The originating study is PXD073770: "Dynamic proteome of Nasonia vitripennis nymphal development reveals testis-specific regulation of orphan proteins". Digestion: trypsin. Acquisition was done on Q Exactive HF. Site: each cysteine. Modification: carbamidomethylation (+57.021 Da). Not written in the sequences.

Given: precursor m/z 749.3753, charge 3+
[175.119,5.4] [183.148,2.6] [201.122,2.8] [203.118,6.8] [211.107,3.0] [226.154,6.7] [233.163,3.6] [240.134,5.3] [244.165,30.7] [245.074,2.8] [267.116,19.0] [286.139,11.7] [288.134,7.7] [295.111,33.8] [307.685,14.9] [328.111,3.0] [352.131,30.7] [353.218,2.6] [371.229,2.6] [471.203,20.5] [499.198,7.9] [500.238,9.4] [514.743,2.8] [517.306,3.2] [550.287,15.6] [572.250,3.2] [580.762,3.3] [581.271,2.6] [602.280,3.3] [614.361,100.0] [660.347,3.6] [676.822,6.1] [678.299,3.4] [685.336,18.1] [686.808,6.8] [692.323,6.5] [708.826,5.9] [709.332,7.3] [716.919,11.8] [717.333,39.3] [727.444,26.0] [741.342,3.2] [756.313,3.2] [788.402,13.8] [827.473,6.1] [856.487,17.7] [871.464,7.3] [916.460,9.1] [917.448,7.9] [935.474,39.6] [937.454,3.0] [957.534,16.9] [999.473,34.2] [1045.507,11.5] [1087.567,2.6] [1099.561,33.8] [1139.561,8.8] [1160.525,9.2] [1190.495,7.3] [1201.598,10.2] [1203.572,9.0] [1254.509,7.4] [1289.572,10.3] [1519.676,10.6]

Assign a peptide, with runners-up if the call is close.
1. IFRENQQEDETELPLQTR | near certain, 99%

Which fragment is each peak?
614.361: y5 | 727.444: y6 | 856.487: y7 | 957.534: y8 | 307.685: y5 2+ | 788.402: b6 | 1045.507: b8 | 1519.676: b12 | 1289.572: b10 | 1201.598: y10 | 1160.525: b9 | 916.460: b7 | 686.808: b11-H2O 2+ | 175.119: y1 | 233.163: a2 | 660.347: b5 | 580.762: b9 2+ | 572.250: b9-NH3 2+ | 517.306: y4 | 514.743: b8-NH3 2+

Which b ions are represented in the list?
b5, b6, b7, b8, b9, b10 and b12.